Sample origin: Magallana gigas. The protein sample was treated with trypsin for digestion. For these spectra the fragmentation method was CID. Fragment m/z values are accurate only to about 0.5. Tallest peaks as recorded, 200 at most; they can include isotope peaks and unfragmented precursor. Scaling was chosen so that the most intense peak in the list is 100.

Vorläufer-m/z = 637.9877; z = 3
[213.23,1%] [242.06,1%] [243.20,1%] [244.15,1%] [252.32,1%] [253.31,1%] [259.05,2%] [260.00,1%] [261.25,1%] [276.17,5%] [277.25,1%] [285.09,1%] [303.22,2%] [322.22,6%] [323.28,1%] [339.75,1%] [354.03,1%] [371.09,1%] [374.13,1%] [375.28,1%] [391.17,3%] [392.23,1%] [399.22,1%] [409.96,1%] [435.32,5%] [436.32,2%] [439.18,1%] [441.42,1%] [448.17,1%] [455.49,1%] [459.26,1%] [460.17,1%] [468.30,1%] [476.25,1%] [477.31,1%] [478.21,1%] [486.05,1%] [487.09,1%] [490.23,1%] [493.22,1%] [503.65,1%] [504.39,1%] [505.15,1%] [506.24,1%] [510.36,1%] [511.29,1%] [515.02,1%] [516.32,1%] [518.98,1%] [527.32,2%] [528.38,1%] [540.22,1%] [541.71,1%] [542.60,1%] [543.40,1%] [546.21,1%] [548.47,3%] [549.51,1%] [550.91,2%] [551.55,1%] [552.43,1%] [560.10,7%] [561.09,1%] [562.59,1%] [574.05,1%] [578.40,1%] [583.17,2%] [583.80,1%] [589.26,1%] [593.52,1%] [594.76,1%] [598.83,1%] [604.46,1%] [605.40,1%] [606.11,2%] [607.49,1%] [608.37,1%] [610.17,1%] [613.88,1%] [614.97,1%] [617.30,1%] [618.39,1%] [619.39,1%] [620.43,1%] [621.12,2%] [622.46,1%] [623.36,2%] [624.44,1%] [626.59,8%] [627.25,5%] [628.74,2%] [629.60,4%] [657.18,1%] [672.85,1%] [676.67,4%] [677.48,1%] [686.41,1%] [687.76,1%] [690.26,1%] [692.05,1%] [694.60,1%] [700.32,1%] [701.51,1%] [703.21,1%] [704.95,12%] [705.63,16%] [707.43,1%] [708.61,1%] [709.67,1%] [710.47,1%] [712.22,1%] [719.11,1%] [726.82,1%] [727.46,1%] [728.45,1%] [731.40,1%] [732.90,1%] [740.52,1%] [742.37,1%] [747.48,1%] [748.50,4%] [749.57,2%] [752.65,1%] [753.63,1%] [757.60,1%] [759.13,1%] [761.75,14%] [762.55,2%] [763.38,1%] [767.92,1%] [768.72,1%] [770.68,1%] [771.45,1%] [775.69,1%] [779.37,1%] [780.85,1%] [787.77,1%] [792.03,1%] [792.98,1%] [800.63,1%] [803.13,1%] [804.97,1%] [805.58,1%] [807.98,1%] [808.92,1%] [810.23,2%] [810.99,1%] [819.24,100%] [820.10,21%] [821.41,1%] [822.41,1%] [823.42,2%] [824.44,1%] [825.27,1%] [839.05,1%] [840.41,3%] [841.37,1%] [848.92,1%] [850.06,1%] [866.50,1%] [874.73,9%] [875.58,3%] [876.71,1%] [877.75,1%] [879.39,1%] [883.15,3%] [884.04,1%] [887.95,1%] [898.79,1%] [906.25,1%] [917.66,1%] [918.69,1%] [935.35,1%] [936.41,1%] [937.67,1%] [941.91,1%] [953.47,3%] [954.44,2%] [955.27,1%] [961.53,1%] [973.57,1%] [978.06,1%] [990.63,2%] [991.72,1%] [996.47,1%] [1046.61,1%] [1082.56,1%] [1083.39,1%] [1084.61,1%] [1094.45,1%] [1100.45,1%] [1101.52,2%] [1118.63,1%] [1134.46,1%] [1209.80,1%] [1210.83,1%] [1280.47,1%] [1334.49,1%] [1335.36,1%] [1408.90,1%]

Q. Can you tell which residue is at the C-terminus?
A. R (arginine).

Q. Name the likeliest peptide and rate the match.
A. FQDLGAAYEVLSDAEKR (0.99)

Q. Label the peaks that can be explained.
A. b2-17 (259.05) | b2 (276.17) | b3 (391.17) | b3 isotope (392.23) | y12^2 (676.67) | y13^2 (704.95) | y14^2 (761.75) | y15^2 (819.24) | y16-17^2 (874.73) | y16^2 (883.15)

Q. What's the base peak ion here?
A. m/z 819.24 is assigned as y15^2, that is, the last 15 residues (DLGAAYEVLSDAEKR), charge 2+.

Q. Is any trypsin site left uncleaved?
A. Yes, 1; the enzyme did not cut after K16.

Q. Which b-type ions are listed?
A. b2 and b3.